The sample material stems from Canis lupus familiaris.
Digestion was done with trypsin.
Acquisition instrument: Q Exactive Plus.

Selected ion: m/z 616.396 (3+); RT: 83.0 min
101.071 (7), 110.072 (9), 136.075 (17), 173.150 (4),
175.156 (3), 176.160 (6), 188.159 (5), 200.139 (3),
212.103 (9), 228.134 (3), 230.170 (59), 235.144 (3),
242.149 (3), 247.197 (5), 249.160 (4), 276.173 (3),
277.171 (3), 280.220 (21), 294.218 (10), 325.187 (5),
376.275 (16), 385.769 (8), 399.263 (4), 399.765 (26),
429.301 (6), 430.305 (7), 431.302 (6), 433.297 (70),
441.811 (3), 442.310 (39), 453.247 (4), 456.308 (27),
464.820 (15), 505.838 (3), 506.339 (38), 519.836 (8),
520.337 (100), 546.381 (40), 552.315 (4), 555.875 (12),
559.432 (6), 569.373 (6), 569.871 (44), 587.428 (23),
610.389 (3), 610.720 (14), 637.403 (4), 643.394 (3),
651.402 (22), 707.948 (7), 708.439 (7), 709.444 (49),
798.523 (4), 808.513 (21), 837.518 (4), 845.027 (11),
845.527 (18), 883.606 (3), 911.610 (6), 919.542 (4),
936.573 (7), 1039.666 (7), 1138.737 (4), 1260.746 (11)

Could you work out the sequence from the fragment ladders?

Since the precursor at m/z 616.396 has charge 3+, its neutral mass is 1846.166 Da.

y fragments, read from the C-terminus, starting with one water and one proton (19.018):
y1 376.275: +357.257 = K(+229.16)
y2 433.297: +57.022 = G
y3 546.381: +113.084 = L/I
y4 709.444: +163.063 = Y
y5 808.513: +99.069 = V
y6 936.573: +128.060 = Q
y? 1260.746: +324.173 = an unread stretch
Last y -> MH+ (whole peptide): 586.43 = K(+229.16) with the terminal +229.16

b-ion ladder, read starting at the N-terminus, from a single proton (1.007):
b1 587.428: +586.421 = K(+229.16) with the terminal +229.16
b3 798.523: +211.095 = a gap that fits N + P (order open)
b4 911.610: +113.087 = L/I
b5 1039.666: +128.056 = Q
b6 1138.737: +99.071 = V

What the steps support is [+229.1629]-K[+229.1629](211.095 Da)LQVYLGK[+229.1629]; they leave the rest open. L = Leu or Ile.

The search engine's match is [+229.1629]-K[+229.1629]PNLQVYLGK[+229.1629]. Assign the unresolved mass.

The gap of 211.095 is PN, calculated 211.096.
Whole peptide: calculated 1846.165 Da, measured 1846.166.

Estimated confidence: secure, 99%
Annotated peaks: y_1+ at 376.275, y_2+ at 433.297, y_3+ at 546.381, y_4+ at 709.444, y_5+ at 808.513, y_6+ at 936.573, y_9+ at 1260.746, b_1+ at 587.428, b_1++ at 294.218, b_3+ at 798.523, b_3++ at 399.765, b_4+ at 911.610, b_4++ at 456.308, b_5+ at 1039.666, b_5++ at 520.337, b_6+ at 1138.737, b_6++ at 569.871, b_7++ at 651.402, b_8++ at 707.948, y_6-NH3+ at 919.542, a_1+ at 559.432, precursor-H2O+++ at 610.389, precursor-NH3+++ at 610.720, internal-NL-CO at 200.139, internal-PN at 212.103, internal-NL at 228.134, internal-LQ at 242.149, internal-PNL at 325.187, internal-PNLQ at 453.247, internal-PNLQV at 552.315, imm Q at 101.071, imm Y at 136.075, cleaved tag at 230.170